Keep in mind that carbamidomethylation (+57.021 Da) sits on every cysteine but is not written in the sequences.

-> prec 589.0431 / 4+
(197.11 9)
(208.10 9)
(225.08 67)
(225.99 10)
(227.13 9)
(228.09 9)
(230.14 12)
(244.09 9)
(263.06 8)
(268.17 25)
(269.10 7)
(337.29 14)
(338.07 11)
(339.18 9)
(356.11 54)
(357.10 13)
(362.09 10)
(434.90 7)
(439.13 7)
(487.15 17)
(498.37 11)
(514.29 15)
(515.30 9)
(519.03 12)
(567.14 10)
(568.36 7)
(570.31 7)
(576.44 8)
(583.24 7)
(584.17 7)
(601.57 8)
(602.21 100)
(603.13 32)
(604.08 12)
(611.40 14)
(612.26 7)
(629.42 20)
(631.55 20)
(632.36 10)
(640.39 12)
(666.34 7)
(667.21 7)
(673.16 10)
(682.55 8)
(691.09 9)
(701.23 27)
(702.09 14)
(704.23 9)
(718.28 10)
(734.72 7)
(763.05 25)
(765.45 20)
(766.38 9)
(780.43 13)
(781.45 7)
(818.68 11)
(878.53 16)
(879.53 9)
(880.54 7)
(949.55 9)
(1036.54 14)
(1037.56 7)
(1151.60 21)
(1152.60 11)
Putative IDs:
1. SHMMDVQGSTQDSAIK[Label:13C(6)15N(2)]DFVLK[Label:13C(6)15N(2)] (0.99)
Theoretical neutral mass: 2352.1425 Da | Intensity explained: 64% | Protein match: Protein disulfide-isomerase A4 (PDIA4, P13667) | Position in protein: 371-391 | Organism: Homo sapiens | Observed mass: 2352.143 Da | Order not shown by the fragments: S1-H2, F18-V19, L20-K21
Annotated peaks: a(2) (197.11); b(2) (225.08); b(4)^2 (244.09); y(2) (268.17); b(3) (356.11); b(3)+i (357.10); b(4) (487.15); y(4) (514.29); y(9)^2 (519.03); y(10)^2 (576.44); b(5) (602.21); b(5)+i (603.13); y(5) (629.42); y(11)^2 (640.39); y(12)^2 (691.09); b(6) (701.23); b(6)+i (702.09); y(13)^2 (734.72); y(14)^2 (763.05); y(6) (765.45); y(6)+i (766.38); y(7) (878.53); y(7)+i (879.53); y(8) (949.55); y(9) (1036.54); y(9)+i (1037.56); y(10) (1151.60); y(10)+i (1152.60)

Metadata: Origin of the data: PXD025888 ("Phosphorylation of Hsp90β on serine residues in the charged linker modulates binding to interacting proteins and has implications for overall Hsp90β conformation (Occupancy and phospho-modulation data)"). Sample species: Homo sapiens. Instrument = Orbitrap Fusion. MS2 resolution: low (0.5 m/z tolerance).